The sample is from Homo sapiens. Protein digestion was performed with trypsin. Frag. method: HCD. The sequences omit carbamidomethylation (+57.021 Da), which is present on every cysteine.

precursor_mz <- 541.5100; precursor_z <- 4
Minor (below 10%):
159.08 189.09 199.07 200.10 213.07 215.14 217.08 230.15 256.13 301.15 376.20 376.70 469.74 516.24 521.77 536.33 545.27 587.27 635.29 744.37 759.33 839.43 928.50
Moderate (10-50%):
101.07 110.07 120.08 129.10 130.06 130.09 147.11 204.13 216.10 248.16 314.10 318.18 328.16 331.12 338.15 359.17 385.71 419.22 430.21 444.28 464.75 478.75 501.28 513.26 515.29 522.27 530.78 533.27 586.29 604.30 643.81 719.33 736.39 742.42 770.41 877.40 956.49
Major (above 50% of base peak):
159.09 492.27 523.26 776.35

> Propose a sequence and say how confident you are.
{"RKTEPSAWSQDTGDANTNGK": 0.90}

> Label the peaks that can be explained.
101.07 → immonium Q
129.10 → y(1)-18
130.09 → y(1)-17
147.11 → y(1)
159.08 → internal SA
159.09 → immonium W
189.09 → internal DT-28
199.07 → internal DT-18
204.13 → y(2)
216.10 → internal SQ
217.08 → internal DT
230.15 → internal KT
256.13 → internal PSA
301.15 → y(3)-17
318.18 → y(3)
331.12 → internal SQD
376.70 → b(7)-18^2
385.71 → b(7)^2
419.22 → y(4)
469.74 → b(8)-18^2
478.75 → b(8)^2
513.26 → b(9)-18^2
515.29 → b(4)
516.24 → y(5)-17
522.27 → b(9)^2
533.27 → y(5)
586.29 → b(10)^2
587.27 → y(6)-17
604.30 → y(6)
635.29 → b(11)-17^2
643.81 → b(11)^2
719.33 → y(7)
742.42 → a(7)
759.33 → y(8)-17
770.41 → b(7)
776.35 → y(8)
877.40 → y(9)
928.50 → a(8)
956.49 → b(8)

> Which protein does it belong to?
Protein LYRIC (MTDH, Q86UE4), residues 315 to 334.

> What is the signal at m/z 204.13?
The peak at m/z 204.13 belongs to y(2), i.e. the last 2 residues (GK), charge 1+.

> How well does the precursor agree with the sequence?
The theoretical m/z is 541.5070, which gives an error of +5.6 ppm.